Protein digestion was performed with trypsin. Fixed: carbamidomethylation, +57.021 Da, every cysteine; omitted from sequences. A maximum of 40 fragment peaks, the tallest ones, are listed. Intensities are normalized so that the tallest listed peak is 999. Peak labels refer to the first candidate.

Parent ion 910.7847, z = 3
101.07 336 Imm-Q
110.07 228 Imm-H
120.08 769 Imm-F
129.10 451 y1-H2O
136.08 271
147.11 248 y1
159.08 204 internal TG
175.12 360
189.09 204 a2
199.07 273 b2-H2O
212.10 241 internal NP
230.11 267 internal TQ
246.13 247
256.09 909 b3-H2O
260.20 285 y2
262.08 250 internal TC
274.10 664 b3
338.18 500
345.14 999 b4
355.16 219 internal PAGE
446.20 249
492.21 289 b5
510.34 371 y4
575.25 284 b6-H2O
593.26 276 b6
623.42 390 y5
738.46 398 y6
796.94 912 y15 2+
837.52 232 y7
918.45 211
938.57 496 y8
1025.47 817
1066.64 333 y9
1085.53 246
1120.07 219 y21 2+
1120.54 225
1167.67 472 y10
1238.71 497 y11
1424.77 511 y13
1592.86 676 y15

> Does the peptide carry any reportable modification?
No modifications to list.

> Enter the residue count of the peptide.
Length: 26 residues.

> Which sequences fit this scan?
* DTGAFTCIASNPAGEATQTVDLHIIK [high]